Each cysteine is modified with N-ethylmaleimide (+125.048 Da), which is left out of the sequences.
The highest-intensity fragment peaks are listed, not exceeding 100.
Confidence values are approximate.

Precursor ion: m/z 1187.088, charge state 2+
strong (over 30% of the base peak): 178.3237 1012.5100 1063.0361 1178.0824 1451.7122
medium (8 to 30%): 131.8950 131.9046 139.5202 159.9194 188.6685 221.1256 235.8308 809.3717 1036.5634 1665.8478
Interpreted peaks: [(1036.5634, "y8"), (1451.7122, "y12"), (1665.8478, "y14 +TI"), (1012.5100, "y17²⁺ +TQE"), (1063.0361, "y18²⁺ +T"), (809.3717, "b7"), (221.1256, "a2"), (1178.0824, "prec-H2O²⁺")]
Top hit: TFTTQETITNAESAREWFLK [90%]
Molecular formula: C106H161N27O35
Monoisotopic mass: 2372.1648 Da
Share of listed intensity explained: 59%
Cleavages seen: 6 of 19
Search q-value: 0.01
Observed mass: 2372.161 Da
Stretches of unproven order: T1-F2, T4-E6, T9-E12, S13-K20

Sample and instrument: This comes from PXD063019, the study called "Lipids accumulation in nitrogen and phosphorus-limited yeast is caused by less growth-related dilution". Species in the dataset: Yarrowia lipolytica and Rhodotorula toruloides. Sample details: strain: IFO0880; material: cells; method: label-free data-dependent acquisition, Orbitrap Fusion Lumos. Cleaved with trypsin. MS2 fragmentation method: HCD.